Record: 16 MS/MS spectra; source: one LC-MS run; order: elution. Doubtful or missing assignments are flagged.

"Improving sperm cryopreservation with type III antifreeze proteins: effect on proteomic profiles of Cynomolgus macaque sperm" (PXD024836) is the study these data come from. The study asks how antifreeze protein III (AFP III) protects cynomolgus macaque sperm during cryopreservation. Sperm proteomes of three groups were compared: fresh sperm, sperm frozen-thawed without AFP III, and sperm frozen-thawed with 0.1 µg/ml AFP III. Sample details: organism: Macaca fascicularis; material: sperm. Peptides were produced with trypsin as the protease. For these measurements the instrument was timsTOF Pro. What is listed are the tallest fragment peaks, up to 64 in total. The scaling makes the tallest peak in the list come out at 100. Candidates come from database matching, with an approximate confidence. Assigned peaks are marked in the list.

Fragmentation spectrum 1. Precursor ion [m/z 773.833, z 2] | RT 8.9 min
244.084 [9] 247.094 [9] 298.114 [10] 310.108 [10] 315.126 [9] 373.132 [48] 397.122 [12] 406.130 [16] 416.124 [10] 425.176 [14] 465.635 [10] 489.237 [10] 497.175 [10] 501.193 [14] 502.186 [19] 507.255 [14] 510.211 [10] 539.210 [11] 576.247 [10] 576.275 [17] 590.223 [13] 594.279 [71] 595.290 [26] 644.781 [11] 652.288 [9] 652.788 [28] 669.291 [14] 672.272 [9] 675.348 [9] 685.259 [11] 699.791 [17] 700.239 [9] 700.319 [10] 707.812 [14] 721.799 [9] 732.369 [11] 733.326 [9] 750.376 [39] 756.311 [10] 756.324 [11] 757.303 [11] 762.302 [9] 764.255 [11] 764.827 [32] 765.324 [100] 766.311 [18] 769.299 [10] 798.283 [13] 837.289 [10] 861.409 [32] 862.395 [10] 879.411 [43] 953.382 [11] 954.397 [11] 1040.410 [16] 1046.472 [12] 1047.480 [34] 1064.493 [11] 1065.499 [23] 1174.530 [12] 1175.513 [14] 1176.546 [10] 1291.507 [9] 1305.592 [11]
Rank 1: none found
Observed mass: 1545.651 Da

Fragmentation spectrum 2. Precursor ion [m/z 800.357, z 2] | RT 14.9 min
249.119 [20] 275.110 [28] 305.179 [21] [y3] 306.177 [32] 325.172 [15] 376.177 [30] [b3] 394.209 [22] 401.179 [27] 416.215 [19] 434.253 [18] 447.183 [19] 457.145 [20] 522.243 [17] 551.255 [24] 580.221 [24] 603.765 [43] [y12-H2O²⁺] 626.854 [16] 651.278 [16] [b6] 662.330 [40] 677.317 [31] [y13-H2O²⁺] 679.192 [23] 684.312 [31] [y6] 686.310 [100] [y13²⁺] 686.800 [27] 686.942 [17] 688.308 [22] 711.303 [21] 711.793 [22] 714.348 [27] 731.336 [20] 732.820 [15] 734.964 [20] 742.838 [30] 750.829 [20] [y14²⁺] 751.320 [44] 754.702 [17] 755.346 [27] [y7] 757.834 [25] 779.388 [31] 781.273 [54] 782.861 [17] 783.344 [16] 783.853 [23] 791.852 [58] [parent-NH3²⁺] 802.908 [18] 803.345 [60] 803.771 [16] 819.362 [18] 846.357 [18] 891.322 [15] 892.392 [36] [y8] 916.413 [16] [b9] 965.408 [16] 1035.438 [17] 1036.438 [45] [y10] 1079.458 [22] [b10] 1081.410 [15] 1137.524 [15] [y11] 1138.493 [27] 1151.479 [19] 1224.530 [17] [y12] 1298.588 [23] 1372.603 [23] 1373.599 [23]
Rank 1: VEFSTSGHAYTDTGK (99%)
Modified residues: none
Calculated monoisotopic mass: 1598.7213 Da
Observed mass: 1598.699 Da

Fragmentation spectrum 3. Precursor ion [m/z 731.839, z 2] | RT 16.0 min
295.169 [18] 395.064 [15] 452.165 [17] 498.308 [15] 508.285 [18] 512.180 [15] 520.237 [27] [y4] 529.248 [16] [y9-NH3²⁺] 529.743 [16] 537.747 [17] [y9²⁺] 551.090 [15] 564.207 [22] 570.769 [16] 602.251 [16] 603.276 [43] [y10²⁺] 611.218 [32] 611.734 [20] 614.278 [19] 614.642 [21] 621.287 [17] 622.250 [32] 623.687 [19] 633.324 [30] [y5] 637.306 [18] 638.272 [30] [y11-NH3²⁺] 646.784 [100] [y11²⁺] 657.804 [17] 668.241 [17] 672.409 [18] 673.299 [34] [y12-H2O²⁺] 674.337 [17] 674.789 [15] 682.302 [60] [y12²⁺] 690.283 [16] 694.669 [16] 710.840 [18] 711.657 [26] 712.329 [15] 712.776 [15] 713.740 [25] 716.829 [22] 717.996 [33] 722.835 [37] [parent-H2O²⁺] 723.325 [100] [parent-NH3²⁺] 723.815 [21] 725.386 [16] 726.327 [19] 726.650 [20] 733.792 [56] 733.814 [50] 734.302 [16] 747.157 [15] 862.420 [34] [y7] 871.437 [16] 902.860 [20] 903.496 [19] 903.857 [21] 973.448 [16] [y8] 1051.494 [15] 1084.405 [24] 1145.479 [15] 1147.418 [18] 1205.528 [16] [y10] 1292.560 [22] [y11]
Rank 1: VASMTE(-h2o)TQIDETR (70%); else VASMT(-h2o)ETQIDETR (15%)
The peaks do not settle the modification site.
Observed mass: 1461.663 Da

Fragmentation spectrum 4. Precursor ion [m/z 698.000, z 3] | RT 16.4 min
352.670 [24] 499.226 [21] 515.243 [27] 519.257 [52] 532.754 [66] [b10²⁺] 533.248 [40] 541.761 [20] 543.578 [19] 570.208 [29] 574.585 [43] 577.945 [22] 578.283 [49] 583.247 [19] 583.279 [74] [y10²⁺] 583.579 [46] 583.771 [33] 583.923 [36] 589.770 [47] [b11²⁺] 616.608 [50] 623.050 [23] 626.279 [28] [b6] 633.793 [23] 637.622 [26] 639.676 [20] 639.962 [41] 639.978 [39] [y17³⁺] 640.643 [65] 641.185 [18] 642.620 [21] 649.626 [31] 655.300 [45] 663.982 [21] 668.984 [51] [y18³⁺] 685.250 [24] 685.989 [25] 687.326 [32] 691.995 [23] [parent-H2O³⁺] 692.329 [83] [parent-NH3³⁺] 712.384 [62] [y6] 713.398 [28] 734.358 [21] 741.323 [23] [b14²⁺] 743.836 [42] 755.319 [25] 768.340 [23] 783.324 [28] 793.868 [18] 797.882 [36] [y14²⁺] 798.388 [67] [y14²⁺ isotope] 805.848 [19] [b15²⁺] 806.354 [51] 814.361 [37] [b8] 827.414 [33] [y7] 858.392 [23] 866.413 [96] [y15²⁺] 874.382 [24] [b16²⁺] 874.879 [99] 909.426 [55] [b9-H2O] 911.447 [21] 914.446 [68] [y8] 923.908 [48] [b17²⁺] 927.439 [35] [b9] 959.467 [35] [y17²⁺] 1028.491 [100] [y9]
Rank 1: SSSVHQTSLHNSDTEHVVK (99%)
Modified residues: none
Calculated monoisotopic mass: 2090.9981 Da
Observed mass: 2090.978 Da

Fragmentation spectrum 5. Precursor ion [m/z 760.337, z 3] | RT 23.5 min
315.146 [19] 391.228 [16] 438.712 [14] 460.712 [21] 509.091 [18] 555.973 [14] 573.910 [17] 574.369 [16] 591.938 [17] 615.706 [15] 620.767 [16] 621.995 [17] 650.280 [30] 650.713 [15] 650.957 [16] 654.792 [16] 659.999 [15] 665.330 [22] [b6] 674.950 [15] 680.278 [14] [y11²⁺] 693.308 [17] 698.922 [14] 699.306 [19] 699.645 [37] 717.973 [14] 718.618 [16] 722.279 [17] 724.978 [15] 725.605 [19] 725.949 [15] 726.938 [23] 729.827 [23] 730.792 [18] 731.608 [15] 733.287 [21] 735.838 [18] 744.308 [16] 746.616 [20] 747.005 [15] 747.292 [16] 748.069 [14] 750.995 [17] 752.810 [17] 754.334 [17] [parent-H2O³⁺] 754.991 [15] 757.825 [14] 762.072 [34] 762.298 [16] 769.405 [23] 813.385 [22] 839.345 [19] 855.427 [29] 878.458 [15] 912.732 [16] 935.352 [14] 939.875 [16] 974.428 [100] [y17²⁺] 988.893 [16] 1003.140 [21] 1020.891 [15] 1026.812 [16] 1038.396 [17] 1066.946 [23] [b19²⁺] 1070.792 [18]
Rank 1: SPFPVHPGTPEC(cam)C(cam)THEGLEK (40%)
Observed mass: 2277.989 Da

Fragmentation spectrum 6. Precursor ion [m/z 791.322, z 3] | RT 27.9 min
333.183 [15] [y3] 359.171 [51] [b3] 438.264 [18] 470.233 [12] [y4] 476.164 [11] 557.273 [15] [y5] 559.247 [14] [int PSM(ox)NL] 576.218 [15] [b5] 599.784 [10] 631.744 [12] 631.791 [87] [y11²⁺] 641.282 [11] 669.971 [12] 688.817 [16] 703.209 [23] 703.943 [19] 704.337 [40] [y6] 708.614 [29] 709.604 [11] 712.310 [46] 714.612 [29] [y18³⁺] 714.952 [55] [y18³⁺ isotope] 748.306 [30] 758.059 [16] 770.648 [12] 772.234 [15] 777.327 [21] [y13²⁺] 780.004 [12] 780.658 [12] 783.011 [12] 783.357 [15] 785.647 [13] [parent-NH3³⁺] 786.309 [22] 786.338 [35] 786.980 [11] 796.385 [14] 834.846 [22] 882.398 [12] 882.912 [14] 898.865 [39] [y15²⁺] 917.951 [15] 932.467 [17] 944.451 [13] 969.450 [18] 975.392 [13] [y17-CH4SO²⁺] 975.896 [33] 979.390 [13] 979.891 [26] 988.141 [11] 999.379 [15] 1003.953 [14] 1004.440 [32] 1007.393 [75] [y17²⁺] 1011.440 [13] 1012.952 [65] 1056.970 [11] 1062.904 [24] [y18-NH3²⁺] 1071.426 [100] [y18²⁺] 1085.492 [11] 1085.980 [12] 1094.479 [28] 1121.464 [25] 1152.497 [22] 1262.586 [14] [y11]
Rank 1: MVQGC(cam)ENMC(cam)PSM(ox)NLFSHGTR (90%)
Modified residues: carbamidomethylation on C5, carbamidomethylation on C9 and oxidation on M12
Calculated monoisotopic mass: 2370.9636 Da
Observed mass: 2370.944 Da

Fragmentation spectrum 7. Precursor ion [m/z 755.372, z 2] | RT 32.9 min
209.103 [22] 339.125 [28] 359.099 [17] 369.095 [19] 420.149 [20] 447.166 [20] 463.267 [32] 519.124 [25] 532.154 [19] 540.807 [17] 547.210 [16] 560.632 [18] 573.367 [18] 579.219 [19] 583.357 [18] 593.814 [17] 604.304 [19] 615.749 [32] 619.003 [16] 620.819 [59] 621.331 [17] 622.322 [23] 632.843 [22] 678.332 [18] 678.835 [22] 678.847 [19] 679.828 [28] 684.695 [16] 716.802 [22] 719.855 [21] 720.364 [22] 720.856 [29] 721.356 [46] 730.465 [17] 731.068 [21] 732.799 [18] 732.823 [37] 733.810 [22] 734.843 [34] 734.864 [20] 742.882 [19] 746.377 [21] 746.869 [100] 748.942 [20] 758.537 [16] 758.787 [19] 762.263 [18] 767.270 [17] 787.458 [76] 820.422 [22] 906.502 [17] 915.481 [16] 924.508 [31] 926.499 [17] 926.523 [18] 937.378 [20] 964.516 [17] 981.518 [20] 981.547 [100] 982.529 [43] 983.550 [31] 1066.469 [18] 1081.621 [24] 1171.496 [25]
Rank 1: not identified
Observed mass: 1508.729 Da

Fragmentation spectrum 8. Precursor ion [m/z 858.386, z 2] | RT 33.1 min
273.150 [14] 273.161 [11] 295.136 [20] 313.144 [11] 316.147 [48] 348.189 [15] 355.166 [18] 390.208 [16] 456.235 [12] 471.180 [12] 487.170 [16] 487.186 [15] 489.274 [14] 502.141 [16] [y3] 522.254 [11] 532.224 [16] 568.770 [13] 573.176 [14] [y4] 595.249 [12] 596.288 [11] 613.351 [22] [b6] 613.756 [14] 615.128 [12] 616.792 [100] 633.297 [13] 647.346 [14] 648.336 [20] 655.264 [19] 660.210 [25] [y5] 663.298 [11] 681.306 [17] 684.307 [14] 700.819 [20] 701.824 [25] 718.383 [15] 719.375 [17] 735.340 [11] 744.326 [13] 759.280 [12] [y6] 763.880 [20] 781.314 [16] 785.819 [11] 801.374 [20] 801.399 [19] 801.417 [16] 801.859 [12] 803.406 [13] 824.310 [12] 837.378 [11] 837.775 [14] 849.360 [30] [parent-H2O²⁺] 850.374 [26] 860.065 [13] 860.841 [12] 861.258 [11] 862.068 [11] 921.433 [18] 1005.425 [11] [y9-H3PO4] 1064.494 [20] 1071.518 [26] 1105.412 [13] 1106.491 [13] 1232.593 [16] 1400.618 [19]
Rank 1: IASELVNETVSAC(cam)S(ph)R (50%); else IASELVNETVS(ph)AC(cam)SR (5%)
The peaks do not settle the modification site.
Observed mass: 1714.757 Da

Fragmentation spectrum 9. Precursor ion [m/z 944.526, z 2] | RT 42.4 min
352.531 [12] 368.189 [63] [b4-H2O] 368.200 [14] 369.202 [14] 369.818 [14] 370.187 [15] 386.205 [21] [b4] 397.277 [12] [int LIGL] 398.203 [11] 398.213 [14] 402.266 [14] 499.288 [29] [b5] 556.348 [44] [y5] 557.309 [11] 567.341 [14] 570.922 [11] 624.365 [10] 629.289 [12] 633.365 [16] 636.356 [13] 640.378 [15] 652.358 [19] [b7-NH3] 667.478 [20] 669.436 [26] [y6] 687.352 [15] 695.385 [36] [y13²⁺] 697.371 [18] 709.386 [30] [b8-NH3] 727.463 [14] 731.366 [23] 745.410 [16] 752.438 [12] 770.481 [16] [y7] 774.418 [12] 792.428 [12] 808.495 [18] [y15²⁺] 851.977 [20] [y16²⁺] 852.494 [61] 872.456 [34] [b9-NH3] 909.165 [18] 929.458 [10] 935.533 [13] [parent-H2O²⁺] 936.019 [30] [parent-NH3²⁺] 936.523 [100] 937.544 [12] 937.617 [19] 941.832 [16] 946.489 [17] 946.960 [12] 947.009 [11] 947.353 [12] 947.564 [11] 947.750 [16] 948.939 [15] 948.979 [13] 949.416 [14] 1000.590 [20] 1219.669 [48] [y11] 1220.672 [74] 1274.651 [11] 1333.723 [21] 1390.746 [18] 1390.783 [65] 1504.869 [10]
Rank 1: NASLIGLGYTQTLRPGVK (70%)
Observed mass: 1887.037 Da

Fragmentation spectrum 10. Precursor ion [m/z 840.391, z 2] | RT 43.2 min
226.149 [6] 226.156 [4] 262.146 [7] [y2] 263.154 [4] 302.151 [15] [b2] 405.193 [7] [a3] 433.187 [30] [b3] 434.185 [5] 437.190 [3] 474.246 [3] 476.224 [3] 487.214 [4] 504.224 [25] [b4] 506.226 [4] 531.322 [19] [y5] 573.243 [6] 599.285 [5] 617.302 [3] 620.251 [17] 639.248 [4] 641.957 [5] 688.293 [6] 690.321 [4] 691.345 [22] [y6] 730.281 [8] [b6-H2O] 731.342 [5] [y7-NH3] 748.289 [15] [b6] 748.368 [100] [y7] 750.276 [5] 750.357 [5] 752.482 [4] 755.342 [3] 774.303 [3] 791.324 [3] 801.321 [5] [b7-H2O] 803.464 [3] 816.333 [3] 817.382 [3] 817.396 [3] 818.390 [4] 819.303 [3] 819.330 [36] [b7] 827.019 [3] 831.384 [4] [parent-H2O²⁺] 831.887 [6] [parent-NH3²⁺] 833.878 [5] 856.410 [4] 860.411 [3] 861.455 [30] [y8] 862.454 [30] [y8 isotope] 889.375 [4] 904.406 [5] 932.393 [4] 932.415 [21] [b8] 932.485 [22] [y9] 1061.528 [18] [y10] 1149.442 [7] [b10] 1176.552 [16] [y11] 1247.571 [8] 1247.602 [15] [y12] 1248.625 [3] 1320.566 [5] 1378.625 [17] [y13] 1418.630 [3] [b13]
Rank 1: (+26)-KM(ox)MADEALGC(cam)GLVSR (80%)
Observed mass: 1678.767 Da

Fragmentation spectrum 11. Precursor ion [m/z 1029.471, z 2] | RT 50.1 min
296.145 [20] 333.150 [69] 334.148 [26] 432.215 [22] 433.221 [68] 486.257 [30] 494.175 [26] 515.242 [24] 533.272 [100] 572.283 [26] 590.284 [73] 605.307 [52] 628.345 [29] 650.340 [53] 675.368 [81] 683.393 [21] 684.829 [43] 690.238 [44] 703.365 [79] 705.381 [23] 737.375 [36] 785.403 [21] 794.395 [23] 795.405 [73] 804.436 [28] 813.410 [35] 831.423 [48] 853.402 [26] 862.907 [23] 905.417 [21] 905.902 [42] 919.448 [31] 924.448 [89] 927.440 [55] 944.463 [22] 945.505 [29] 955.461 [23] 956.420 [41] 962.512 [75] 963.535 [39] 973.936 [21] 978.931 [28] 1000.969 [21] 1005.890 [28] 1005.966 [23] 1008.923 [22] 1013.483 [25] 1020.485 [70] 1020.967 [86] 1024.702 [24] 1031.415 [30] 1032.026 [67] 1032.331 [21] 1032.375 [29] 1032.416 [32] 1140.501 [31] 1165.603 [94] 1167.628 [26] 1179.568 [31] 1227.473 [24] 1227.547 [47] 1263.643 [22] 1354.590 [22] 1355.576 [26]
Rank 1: no peptide assigned
Observed mass: 2056.927 Da

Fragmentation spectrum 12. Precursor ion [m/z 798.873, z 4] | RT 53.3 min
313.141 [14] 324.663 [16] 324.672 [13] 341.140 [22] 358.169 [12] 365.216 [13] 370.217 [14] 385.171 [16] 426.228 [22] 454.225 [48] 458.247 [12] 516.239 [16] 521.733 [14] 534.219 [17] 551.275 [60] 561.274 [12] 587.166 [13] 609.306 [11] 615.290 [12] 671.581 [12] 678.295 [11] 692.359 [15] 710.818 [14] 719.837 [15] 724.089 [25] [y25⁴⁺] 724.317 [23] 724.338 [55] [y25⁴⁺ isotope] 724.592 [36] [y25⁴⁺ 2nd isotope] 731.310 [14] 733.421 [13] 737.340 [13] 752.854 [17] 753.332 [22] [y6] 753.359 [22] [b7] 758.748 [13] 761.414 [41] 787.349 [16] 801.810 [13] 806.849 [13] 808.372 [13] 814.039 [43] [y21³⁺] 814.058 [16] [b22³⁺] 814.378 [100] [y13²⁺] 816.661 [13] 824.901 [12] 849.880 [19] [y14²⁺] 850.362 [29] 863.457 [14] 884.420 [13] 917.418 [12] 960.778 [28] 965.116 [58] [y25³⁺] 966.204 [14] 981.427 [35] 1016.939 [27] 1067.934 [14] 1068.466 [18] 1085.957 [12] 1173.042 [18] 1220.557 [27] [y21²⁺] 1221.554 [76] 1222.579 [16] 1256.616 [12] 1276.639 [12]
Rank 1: DAIPENLPPLTADFAEDKDVC(cam)KN(deam)YQEAK (20%); else DAIPENLPPLTADFAEDKDVC(cam)KNYQ(deam)EAK (10%)
The peaks do not settle the modification site.
Observed mass: 3191.463 Da

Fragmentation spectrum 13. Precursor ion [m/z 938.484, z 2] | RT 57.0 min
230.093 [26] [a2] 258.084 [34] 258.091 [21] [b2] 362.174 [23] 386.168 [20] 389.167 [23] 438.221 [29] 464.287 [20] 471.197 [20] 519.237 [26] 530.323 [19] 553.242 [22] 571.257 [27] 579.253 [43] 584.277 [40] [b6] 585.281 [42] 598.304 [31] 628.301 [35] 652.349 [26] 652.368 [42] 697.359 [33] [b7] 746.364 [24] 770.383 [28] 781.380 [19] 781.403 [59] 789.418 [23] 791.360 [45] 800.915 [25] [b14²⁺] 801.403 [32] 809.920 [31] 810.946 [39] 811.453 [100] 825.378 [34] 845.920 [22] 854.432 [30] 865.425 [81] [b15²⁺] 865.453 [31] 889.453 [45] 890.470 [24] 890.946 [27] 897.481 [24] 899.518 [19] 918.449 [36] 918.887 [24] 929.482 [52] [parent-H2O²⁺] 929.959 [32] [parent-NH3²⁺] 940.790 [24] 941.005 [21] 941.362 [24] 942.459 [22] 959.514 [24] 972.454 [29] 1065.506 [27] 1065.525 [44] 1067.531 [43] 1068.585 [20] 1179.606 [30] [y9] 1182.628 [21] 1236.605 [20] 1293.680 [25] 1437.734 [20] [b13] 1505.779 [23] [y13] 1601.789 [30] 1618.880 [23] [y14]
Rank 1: PC(cam)IGGVILFHETLYEK (25%)
Observed mass: 1874.953 Da

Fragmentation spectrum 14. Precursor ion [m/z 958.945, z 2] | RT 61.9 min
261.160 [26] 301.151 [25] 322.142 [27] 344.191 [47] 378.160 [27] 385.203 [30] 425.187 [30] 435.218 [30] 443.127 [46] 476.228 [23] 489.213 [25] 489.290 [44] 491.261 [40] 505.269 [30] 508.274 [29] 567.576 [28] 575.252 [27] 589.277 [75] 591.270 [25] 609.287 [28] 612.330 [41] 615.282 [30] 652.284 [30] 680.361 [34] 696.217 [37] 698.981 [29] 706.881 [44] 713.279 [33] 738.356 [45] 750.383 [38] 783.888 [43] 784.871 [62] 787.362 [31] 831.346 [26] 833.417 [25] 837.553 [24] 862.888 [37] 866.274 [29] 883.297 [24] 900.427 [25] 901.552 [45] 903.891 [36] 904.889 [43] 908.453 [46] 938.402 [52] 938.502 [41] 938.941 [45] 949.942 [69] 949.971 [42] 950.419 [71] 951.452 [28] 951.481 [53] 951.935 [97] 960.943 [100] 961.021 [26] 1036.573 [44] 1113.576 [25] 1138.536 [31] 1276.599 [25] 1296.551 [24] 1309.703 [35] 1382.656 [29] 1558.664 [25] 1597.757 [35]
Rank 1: no peptide assigned
Observed mass: 1915.875 Da

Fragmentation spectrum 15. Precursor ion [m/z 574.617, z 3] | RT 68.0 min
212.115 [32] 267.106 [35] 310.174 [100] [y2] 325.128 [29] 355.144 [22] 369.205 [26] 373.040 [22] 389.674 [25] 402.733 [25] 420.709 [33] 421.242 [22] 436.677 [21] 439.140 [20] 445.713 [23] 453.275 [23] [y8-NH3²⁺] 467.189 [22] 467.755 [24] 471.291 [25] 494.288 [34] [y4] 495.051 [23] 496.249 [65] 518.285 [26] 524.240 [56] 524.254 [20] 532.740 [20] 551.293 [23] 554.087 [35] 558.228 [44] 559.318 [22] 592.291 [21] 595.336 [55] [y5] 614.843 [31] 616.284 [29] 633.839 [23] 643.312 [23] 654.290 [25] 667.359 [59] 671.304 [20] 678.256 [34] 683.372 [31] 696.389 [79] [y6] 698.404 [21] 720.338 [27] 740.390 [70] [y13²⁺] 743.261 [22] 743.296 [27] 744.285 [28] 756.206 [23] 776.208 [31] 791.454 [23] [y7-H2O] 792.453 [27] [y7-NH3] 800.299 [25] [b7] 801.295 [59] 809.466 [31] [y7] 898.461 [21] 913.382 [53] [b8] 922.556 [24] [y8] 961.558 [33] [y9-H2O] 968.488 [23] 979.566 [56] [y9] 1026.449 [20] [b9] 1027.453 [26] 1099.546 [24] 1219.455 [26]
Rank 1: C(pyrocam)VFSEHGLLTTIAYK (35%); else C(pyrocam)VFSEHGLLTTLAYK (35%)
Leucine and isoleucine cannot be told apart here.
Observed mass: 1720.829 Da

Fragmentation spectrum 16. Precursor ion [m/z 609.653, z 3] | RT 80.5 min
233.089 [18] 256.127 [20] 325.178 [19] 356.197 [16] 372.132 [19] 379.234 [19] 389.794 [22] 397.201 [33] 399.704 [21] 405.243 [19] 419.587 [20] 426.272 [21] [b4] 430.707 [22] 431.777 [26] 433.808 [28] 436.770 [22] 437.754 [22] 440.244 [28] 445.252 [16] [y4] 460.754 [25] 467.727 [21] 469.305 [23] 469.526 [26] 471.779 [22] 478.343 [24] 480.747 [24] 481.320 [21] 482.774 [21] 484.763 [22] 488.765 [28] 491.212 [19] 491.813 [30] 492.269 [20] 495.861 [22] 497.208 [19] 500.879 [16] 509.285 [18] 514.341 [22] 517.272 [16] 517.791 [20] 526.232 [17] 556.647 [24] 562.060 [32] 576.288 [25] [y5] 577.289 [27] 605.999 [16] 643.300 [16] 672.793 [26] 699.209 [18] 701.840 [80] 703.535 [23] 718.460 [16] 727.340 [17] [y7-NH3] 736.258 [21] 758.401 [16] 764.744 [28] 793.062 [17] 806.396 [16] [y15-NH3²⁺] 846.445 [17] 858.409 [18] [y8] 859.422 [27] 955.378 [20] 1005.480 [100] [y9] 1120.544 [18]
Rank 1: VVNLPADLFNS(-h2o)VMNVGR (40%)
Observed mass: 1825.937 Da